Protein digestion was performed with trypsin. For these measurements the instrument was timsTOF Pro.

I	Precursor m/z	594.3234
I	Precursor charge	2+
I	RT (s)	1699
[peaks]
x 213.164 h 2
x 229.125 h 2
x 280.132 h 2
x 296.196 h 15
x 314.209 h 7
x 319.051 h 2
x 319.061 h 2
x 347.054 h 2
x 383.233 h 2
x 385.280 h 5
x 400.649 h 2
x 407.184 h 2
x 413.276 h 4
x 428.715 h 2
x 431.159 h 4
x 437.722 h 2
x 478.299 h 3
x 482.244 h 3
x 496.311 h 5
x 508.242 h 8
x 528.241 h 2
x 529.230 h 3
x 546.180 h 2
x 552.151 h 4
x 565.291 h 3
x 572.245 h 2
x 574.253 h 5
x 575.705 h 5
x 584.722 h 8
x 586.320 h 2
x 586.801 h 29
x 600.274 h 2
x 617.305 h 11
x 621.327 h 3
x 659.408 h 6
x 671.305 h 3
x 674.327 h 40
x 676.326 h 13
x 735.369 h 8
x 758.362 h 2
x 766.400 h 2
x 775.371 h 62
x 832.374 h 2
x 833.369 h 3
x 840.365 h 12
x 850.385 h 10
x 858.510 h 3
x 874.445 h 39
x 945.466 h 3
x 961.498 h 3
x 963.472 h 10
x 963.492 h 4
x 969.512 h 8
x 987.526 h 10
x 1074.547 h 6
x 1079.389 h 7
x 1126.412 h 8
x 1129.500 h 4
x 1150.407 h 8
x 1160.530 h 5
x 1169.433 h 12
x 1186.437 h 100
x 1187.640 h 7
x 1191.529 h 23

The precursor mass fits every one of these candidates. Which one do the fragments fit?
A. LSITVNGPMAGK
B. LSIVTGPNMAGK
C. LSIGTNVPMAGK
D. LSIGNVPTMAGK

(B)
How many b and y ions does each candidate match? 6 for A, 9 for B, 6 for C and 5 for D.

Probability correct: 99%
Annotation: 775.371: y8, 674.327: y7, 874.445: y9, 296.196: b3-H2O, 617.305: y6, 987.526: y10, 969.512: y10-H2O, 1187.640: precursor, 314.209: b3, 1074.547: y11, 385.280: a4, 496.311: b5-H2O, 413.276: b4, 758.362: y8-NH3, 600.274: y6-NH3, 437.722: y9^2+, 428.715: y9-H2O^2+